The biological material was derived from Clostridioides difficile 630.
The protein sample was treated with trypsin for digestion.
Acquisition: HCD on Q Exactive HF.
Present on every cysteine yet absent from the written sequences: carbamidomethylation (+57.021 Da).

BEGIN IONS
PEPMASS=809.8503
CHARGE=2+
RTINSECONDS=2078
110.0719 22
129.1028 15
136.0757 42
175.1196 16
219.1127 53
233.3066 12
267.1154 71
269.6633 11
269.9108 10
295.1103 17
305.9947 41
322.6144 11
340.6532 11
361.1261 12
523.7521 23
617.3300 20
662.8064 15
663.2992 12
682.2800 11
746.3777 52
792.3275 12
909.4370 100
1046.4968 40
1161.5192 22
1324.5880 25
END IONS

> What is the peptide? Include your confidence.
YMYDHYENQVTR (almost certain, 99%)

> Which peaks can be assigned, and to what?
110.07 -> H immonium; 136.08 -> Y immonium; 175.12 -> y1; 267.12 -> a2; 295.11 -> b2; 523.75 -> y8 2+; 617.33 -> y5; 662.81 -> y10 2+; 746.38 -> y6; 909.44 -> y7; 1046.50 -> y8; 1161.52 -> y9; 1324.59 -> y10

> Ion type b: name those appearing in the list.
b2.

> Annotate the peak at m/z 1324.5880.
m/z 1324.5880, ion y10, the last 10 residues (YDHYENQVTR), charge 1+.

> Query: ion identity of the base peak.
The ion at m/z 909.4370 is y7, corresponding to the last 7 residues (YENQVTR), charge 1+.

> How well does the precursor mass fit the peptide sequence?
A theoretical m/z of 809.8514 puts the error at -1.3 ppm.